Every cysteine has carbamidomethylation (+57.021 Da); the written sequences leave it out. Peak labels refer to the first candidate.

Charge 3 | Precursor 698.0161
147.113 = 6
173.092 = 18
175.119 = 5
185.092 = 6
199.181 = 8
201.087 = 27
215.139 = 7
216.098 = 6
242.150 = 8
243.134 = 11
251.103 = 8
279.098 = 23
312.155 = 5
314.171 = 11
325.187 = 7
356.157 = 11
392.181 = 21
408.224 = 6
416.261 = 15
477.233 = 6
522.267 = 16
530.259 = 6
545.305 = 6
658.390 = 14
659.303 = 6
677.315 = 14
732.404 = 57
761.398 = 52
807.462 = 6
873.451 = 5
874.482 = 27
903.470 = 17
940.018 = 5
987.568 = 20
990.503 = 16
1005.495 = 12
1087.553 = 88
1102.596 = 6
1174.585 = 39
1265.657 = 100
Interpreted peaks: 147.113 = y_1+; 408.224 = y_3+; 522.267 = y_4+; 732.404 = y_6+; 903.470 = y_8+; 990.503 = y_9+; 1087.553 = y_10+; 1174.585 = y_11+; 201.087 = b_2+; 314.171 = b_3+; 677.315 = b_6+; 1005.495 = b_9+; 659.303 = b_6-H2O+; 173.092 = a_2+; 185.092 = int. SP; 215.139 = int. EL-CO; 216.098 = int. QS; 242.150 = int. LQ; 243.134 = int. EL; 325.187 = int. NPL; 356.157 = int. PSGN; 477.233 = int. LESF
Potential peptides:
* AELESFLQSPSGNPLNFNK | secure
Modifications: none | Calculated mass: 2091.0273 Da | Explained intensity: 54% | Backbone bonds with an ion: 11 of 18 | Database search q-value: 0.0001 | Source protein: Condensin-2 complex subunit G2 (Ncapg2, Q6DFV1) | Residues: 792-810 | Neutral mass: 2091.026 Da | Residues the ladder does not order: A1-E2, E4-F6, L7-Q8, G12-N13, P14-L15, F17-N18

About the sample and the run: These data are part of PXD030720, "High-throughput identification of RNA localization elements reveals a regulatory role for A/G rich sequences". Taxonomy: Mus musculus. Sample conditions: material: RNA pull-down eluate from differentiated neuronal cell lysate; extract: desthiobiotinylated RNA affinity purification. The protease here was trypsin. The measurements were made on Q Exactive HF. The peak lists were processed by MaxQuant, which moves fragments of known charge to their 1+ m/z.